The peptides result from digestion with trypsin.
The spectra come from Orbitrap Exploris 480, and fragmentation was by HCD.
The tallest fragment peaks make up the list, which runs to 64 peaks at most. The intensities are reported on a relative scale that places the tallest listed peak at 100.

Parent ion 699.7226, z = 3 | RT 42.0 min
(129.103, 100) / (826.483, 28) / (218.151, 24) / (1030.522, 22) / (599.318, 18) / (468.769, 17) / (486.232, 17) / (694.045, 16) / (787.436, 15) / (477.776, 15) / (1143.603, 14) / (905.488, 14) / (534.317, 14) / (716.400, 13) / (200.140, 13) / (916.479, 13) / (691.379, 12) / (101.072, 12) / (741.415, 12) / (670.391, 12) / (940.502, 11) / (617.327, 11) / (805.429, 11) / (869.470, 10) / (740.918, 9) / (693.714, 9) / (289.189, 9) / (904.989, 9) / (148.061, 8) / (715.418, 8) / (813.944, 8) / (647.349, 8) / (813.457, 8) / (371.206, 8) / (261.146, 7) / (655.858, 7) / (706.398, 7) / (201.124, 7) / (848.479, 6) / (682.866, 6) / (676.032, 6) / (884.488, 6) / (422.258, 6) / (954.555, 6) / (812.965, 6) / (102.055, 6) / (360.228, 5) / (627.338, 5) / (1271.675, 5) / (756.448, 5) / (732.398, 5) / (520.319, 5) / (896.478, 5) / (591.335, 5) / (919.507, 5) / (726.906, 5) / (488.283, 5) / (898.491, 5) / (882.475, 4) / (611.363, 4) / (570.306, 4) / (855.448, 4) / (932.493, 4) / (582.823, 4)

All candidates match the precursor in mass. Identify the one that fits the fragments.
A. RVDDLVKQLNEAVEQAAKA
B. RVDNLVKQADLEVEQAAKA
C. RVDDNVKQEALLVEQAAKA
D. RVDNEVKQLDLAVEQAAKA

A. Totals of matched b and y ions: 26 for A, 14 for B, 14 for C and 16 for D.

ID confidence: firm
Assignments: immonium Q (101.07) | immonium E (102.06) | y2-H2O (200.14) | y2-NH3 (201.12) | y2 (218.15) | y3 (289.19) | y4 (360.23) | b3 (371.21) | b8-H2O²⁺ (468.77) | b8²⁺ (477.78) | b4 (486.23) | y5 (488.28) | b9²⁺ (534.32) | b10-NH3²⁺ (582.82) | b10²⁺ (591.34) | b5 (599.32) | y6 (617.33) | y12-H2O²⁺ (627.34) | b11-NH3²⁺ (647.35) | b11²⁺ (655.86) | b12-NH3²⁺ (682.87) | b12²⁺ (691.38) | parent-H2O³⁺ (693.71) | parent-NH3³⁺ (694.05) | y7 (716.40) | b13-NH3²⁺ (732.40) | b13²⁺ (740.92) | y14-NH3²⁺ (741.42) | y8 (787.44) | b14²⁺ (805.43) | b7 (826.48) | y16-NH3²⁺ (855.45) | b15²⁺ (869.47) | b16-NH3²⁺ (896.48) | b16²⁺ (904.99) | b16²⁺+i (905.49) | y9 (916.48) | b17²⁺ (940.50) | b8 (954.56) | y10 (1030.52) | y11 (1143.60) | y12 (1271.68)